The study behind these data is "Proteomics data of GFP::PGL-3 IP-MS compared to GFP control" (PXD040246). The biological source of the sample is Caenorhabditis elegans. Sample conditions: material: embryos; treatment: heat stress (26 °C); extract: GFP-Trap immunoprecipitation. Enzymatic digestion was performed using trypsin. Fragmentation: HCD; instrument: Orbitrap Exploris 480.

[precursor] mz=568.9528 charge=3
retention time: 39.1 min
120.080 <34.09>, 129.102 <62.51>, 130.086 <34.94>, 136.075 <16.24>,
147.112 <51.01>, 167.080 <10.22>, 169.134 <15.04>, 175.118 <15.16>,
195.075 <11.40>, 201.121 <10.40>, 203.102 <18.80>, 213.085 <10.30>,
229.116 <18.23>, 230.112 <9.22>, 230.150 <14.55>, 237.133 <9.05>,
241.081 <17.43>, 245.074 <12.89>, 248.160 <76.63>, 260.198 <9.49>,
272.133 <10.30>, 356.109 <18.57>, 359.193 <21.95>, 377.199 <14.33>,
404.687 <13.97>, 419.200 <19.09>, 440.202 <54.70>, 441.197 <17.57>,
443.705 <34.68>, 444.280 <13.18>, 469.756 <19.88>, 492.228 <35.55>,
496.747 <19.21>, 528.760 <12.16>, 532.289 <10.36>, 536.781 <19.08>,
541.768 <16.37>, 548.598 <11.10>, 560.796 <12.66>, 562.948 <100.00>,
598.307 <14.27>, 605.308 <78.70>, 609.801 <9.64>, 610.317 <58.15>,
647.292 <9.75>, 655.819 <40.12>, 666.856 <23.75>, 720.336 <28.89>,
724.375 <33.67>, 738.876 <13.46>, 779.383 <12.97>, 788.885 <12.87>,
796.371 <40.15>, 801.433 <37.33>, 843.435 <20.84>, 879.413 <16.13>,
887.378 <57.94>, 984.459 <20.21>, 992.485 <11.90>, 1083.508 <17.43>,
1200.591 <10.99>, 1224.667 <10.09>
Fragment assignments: {"y1 +K": 147.11, "y2 +T": 248.16, "y3 +E": 377.20, "y4 +D": 492.23, "y5 +I": 605.31, "y7 +PV": 801.43, "y9²⁺ +RD": 536.78, "y10²⁺ +F": 610.32, "y11²⁺ +L": 666.86, "y12²⁺ +D": 724.38, "y13²⁺ +E": 788.89, "y1-H2O": 129.10, "y1-NH3": 130.09, "y2-H2O": 230.15, "y3-H2O": 359.19, "b2-NH3": 241.08, "b3-NH3": 356.11, "b7-NH3": 887.38, "b7-H2O²⁺": 443.71, "b9-NH3": 1083.51, "b9-H2O²⁺": 541.77, "b10-H2O²⁺": 598.31, "b11-H2O²⁺": 655.82, "b12-H2O²⁺": 720.34, "a2": 230.11, "prec-H2O³⁺": 562.95, "internal DL-CO": 201.12, "internal DP": 213.09, "internal DL": 229.12, "internal ED": 245.07, "internal RD": 272.13, "internal FRD": 419.20, "imm. F": 120.08}
Top hit: QEDLFRDPVIDETK
Probability correct: 99%
Molecular formula: C74H117N19O27
Mass error: -0.0 ppm
Explained intensity: 69%
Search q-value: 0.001
Protein: E3 ubiquitin-protein ligase UBR5 (ubr-5, G5EDT9)
Precursor neutral mass: 1703.837 Da
Residues whose order the peaks leave open: R6-D7, P8-V9